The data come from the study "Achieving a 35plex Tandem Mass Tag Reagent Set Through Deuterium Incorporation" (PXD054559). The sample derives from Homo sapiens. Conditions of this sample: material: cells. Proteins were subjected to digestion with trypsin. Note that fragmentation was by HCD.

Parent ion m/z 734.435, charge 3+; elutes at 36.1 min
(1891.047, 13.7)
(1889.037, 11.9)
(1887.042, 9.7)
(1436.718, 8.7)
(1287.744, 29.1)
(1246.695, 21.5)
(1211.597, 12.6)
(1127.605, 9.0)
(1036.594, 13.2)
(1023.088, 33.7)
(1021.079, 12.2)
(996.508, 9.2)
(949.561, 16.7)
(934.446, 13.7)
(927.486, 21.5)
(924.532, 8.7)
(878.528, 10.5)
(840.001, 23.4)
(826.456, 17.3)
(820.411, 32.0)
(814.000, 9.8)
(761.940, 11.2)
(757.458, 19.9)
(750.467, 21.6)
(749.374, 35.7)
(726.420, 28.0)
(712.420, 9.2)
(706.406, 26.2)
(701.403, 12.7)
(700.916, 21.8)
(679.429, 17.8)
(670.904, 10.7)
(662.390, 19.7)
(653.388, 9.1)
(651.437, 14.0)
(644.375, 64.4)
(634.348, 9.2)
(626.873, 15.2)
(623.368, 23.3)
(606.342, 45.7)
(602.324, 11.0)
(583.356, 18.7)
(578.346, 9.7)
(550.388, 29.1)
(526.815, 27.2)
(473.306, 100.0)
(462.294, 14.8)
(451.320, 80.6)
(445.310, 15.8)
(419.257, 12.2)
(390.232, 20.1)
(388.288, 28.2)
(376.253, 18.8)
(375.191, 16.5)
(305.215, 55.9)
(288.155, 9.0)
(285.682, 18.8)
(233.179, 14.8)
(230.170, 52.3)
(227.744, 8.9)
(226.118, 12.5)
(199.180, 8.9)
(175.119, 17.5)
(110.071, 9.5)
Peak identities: {"y1": 451.320, "y2": 550.388, "y3": 679.429, "y4": 750.467, "y5": 878.528, "y6": 949.561, "y7": 1036.594, "b1": 376.253, "b3^2+": 462.294, "b4^2+": 526.815, "b5^2+": 583.356, "b6^2+": 626.873, "b7^2+": 662.390, "b8^2+": 726.420, "b9^2+": 761.940, "b10^2+": 826.456, "b7-H2O^2+": 653.388, "intact tag": 305.215}
Peptide call: [TMTpro]-AK[TMTpro]DELSAQAEVK[TMTpro]
Match confidence: 99%
Other candidates: none close
Modifications: a TMTpro tag on the N-terminus, a TMTpro tag on K2 and a TMTpro tag on K12; Monoisotopic mass: 2200.2885 Da; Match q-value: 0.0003; Protein: Spectrin beta chain, non-erythrocytic 2 (SPTBN2, O15020); Location: 1617-1628; Precursor neutral mass: 2200.283 Da; Residues whose order the peaks leave open: K2-D3